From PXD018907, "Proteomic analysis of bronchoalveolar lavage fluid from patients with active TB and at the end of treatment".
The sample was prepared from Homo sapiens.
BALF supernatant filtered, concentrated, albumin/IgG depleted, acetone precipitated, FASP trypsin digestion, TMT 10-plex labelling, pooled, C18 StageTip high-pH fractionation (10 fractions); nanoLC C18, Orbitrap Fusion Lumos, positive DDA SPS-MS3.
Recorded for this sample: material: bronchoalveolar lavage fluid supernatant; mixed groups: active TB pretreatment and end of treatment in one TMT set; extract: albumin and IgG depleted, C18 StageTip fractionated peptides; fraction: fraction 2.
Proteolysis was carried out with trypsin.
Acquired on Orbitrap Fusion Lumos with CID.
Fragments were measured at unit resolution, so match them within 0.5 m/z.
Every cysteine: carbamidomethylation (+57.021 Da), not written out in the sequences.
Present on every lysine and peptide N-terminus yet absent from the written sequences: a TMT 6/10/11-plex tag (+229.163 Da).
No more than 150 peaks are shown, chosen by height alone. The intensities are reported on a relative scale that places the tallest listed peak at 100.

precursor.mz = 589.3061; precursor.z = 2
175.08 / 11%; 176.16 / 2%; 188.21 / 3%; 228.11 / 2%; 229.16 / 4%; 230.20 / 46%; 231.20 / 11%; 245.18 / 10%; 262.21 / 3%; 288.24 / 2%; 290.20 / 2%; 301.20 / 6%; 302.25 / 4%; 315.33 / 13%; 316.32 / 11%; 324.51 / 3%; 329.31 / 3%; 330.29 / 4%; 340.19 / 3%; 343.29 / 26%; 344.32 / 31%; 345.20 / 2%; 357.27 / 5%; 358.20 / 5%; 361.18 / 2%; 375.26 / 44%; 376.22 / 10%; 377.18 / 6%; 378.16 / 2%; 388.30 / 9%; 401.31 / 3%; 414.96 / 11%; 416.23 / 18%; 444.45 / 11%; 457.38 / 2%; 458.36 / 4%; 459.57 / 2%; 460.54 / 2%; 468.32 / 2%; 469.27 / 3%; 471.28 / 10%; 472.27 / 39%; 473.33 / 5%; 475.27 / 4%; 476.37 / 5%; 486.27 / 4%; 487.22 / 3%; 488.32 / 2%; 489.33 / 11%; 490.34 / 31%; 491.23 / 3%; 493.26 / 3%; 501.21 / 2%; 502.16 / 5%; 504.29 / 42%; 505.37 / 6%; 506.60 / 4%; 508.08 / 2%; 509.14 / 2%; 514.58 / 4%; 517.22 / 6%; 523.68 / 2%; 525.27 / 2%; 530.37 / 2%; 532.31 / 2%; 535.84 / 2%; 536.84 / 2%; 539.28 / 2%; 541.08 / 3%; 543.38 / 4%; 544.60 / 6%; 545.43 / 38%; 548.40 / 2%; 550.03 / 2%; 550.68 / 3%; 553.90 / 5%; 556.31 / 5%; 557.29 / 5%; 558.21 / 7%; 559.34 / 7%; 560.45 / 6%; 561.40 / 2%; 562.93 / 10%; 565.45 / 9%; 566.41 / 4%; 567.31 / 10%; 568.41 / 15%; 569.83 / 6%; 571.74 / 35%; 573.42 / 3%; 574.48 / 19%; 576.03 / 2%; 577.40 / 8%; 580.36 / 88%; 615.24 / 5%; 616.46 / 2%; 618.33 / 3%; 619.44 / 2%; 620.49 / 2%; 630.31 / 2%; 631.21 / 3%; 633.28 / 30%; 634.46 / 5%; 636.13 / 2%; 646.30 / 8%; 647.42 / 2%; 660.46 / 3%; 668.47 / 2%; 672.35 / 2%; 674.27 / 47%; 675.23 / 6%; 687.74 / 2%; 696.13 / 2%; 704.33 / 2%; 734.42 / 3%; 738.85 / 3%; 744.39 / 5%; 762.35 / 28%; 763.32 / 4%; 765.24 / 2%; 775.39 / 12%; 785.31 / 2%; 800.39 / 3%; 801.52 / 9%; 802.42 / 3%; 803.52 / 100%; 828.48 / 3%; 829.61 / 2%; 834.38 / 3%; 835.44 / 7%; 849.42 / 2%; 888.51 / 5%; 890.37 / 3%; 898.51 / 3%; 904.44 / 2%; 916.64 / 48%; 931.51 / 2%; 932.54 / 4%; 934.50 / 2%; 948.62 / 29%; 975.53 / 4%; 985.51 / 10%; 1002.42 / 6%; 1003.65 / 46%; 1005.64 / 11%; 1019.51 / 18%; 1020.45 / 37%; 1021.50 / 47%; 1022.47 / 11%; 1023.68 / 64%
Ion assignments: 175.08: y_1 +R, 262.21: y_2 +S, 375.26: y_3 +L, 504.29: y_4 +E, 633.28: y_5 +E, 762.35: y_6 +E, 416.23: b_1 +W, 545.43: b_2 +E, 674.27: b_3 +E, 803.52: b_4 +E, 916.64: b_5 +L, 1003.65: b_6 +S, 245.18: y_2-NH3, 486.27: y_4-H2O, 744.39: y_6-H2O, 898.51: b_5-H2O, 985.51: b_6-H2O, 388.30: a_1, 646.30: a_3, 775.39: a_4, 580.36: p-H2O(2+), 376.22: y_3+i, 505.37: y_4+i, 634.46: y_5+i, 675.23: b_3+i, 763.32: y_6+i
Rank 1: WEEELSR
Reliability: near certain
Next best: nothing close
Molecular formula: C49[13C]4H81N12[15N]O17 | Monoisotopic mass: 1176.5978 Da | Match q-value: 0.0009 | Taxon: Homo sapiens | Precursor neutral mass: 1176.598 Da